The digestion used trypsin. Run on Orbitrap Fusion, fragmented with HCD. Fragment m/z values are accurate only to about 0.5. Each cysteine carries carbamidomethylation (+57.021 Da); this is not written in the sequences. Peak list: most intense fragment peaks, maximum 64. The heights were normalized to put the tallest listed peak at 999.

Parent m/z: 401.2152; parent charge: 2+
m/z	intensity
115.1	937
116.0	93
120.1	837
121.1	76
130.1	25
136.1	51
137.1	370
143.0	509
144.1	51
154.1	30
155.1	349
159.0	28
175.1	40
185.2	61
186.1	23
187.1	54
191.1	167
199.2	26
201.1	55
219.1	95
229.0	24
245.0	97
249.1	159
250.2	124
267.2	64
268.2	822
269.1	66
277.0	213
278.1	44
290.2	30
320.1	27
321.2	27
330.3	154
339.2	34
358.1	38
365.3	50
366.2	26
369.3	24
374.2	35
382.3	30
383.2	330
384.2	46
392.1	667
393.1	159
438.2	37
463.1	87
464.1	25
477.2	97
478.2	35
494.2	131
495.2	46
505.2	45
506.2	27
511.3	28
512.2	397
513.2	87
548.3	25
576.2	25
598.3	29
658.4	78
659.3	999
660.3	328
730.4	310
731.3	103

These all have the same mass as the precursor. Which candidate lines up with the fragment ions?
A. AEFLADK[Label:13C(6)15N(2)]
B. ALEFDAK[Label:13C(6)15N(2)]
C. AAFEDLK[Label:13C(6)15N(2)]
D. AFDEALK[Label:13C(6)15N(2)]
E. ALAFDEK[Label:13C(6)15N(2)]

AAFEDLK[Label:13C(6)15N(2)], labeled C.

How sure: 0.99
Labelled peaks: y5 659.3; a2 115.1; imm F 120.1; y2 268.2; precursor-H2O²⁺ 392.1; b2 143.0; y4 512.2; y1-H2O 137.1; y1 155.1; y3 383.2; y5+i 660.3; y6 730.4; y5²⁺ 330.3; y4-H2O 494.2; y6+i 731.3; y4+i 513.2; y3+i 384.2; b3 290.2